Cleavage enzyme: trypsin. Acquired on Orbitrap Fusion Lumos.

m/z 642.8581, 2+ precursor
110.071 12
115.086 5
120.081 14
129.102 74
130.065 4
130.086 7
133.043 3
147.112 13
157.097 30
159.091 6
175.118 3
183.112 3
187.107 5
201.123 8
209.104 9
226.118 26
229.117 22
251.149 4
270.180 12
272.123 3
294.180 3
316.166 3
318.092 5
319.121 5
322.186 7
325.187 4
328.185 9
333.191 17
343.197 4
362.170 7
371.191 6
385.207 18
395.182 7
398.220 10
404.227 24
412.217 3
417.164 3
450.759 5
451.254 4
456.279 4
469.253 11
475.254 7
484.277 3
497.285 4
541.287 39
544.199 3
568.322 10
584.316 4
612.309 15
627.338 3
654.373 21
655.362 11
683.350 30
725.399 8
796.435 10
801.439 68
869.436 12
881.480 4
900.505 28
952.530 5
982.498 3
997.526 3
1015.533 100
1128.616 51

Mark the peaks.
147.112 → y1
333.191 → y2
404.227 → y3
541.287 → y4
654.373 → y5
801.439 → y6
900.505 → y7
450.759 → y7 2+
1015.533 → y8
1128.616 → y9
157.097 → b2
270.180 → b3
385.207 → b4
484.277 → b5
881.480 → b8
952.530 → b9
130.086 → y1-NH3
316.166 → y2-NH3
997.526 → y8-H2O
129.102 → a2
456.279 → a5
201.123 → internal ID-CO
209.104 → internal HA
229.117 → internal ID
251.149 → internal LH
322.186 → internal LHA
328.185 → internal VID
362.170 → internal DVF
395.182 → internal HAW
398.220 → internal FLH
469.253 → internal FLHA
475.254 → internal IDVF
497.285 → internal VFLH
110.071 → imm H
120.081 → imm F
159.091 → imm W

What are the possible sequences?
GVIDVFLHAWK
Reliability: 0.99

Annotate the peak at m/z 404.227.
m/z 404.227, ion y3, the last 3 residues (AWK), charge 1+.